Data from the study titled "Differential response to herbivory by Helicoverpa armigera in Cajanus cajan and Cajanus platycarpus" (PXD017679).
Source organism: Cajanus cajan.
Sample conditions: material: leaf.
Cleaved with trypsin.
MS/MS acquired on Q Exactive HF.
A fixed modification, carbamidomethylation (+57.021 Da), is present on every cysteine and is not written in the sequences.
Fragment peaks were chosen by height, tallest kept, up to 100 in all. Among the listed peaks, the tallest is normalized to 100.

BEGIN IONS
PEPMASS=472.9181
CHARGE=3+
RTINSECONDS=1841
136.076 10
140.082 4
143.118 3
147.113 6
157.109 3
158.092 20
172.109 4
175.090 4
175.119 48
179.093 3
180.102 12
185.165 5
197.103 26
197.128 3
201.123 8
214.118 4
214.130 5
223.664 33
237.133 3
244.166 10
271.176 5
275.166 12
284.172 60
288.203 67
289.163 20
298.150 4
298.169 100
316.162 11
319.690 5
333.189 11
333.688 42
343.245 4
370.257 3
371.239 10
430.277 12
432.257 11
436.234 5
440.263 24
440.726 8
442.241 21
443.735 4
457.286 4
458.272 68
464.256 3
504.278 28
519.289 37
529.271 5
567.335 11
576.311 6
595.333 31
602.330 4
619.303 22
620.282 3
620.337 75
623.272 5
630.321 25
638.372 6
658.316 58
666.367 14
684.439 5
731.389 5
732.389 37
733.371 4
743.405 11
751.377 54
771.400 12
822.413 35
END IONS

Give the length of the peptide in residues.
The peptide is 13 residues long.

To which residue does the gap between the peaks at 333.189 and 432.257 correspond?
A gap of 99.068 fits valine (V), residue mass 99.068.

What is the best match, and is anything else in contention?
RTLSHAMTSVTGR
Confidence: 0.99
Other candidates: none in contention

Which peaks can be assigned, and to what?
y(1)-H2O	157.109
y(1)-NH3	158.092
y(1)	175.119
int(LS)	201.123
y(2)-H2O	214.130
b(5)-H2O++	289.163
b(5)++	298.169
y(3)-NH3	316.162
y(3)	333.189
b(6)++	333.688
a(3)	343.245
b(3)	371.239
a(4)	430.277
y(4)	432.257
b(4)-H2O	440.263
b(8)-H2O++	440.726
b(4)	458.272
y(5)	519.289
a(5)	567.335
b(5)	595.333
y(6)-H2O	602.330
y(6)	620.337
a(6)	638.372
b(6)	666.367
y(7)-H2O	733.371
y(7)	751.377
y(8)	822.413

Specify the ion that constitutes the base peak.
The m/z 298.169 peak is b(5)++, meaning the first 5 residues (RTLSH), charge 2+.

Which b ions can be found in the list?
b3, b4, b5 and b6.